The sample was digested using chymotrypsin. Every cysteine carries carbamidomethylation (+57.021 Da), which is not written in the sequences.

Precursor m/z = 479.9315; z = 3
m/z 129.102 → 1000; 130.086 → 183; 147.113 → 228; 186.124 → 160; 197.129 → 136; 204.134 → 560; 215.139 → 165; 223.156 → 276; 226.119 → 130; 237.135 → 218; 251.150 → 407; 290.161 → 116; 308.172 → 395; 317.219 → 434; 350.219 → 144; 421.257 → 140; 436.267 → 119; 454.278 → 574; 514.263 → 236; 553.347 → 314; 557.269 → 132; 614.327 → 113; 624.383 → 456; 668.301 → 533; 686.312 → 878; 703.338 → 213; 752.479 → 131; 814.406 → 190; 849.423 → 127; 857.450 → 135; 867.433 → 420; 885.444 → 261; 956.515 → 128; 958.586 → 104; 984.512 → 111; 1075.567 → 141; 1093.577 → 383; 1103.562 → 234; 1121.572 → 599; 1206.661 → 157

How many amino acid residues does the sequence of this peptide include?
Length: 13 residues.

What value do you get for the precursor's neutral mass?
1436.773 Da, i.e. (m/z − 1.00728) × 3.

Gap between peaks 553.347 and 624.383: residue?
Subtraction gives 71.036, which matches the residue mass of alanine (A) (71.037).

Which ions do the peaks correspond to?
129.10: y1-H2O | 130.09: y1-NH3 | 147.11: y1 | 186.12: y2-H2O | 204.13: y2 | 215.14: a2 | 223.16: int(HL-CO) | 237.14: int(VH) | 251.15: int(HL) | 308.17: int(AVH) | 317.22: y3 | 350.22: int(VHL) | 421.26: int(AVHL) | 436.27: y4-H2O | 454.28: y4 | 514.26: b4 | 553.35: y5 | 624.38: y6 | 668.30: b6-H2O | 686.31: b6 | 752.48: y7 | 814.41: b7 | 857.45: a8 | 867.43: b8-H2O | 885.44: b8 | 956.52: a9 | 984.51: b9 | 1093.58: a10 | 1103.56: b10-H2O | 1121.57: b10

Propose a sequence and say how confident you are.
ELRDGDKAVHLGK
ID confidence: 0.99

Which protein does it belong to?
Enolase (enol-1, Q27527), residues 48 to 60.

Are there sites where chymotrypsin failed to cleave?
Missed cleavage count: 2; located after L2 and L11.

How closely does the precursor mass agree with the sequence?
The error is -0.6 ppm relative to the theoretical m/z of 479.9318.